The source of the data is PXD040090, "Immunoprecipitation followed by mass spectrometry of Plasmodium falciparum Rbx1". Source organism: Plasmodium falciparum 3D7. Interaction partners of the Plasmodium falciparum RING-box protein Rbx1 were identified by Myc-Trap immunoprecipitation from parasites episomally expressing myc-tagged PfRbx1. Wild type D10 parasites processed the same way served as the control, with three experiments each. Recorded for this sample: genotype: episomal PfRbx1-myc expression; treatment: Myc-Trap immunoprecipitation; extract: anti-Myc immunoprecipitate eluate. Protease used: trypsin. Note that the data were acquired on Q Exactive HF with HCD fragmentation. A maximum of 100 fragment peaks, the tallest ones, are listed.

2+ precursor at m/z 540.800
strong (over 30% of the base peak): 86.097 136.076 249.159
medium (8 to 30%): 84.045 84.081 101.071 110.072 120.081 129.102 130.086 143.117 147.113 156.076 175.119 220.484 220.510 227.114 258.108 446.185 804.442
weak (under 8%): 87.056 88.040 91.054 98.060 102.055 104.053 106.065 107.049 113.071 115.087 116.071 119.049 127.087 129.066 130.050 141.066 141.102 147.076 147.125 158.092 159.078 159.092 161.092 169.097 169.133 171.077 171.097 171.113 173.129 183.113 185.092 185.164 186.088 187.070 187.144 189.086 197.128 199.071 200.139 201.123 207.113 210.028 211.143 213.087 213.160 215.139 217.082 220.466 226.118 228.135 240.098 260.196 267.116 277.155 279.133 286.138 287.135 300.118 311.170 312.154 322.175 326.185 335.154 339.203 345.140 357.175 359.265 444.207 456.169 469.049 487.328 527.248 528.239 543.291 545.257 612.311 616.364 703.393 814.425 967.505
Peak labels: immonium L/I (86.097) | immonium Y (136.076) | a2 (249.159) | y1-H2O (129.102) | immonium K-NH3 (84.081) | y1 (147.113) | y7 (804.442) | y1-NH3 (130.086) | immonium Q (101.071) | immonium E-H2O (84.045) | int TSEQ (446.185) | int EQ (258.108) | int SEQ (345.140) | y2 (260.196) | immonium E (102.055) | b2 (277.155) | y6 (703.393) | int EQ-H2O (240.098) | y3 (359.265) | int SE (217.082) | int VL-CO (185.164) | int TS-H2O (171.077) | int SEQV (444.207) | int TS (189.086) | y8 (967.505) | int QV (228.135) | int SE-H2O (199.071) | int EQV (357.175) | int VL (213.160) | y5 (616.364) | y4 (487.328) | int QV-CO (200.139) | int TS-CO (161.092)
Top hit: LYTSEQVLK
Estimated confidence: 99%
Runners-up: none
Modifications: none; Formula: C49H81N11O16; Calculated monoisotopic mass: 1079.5863 Da; Cleavages seen: 8 of 8; Source protein: Uncharacterized protein (PF3D7_1426800, Q8ILJ6); Position in protein: 1532-1540; Protein's organism: Plasmodium falciparum; Neutral mass: 1079.585 Da; Residues the ladder does not order: none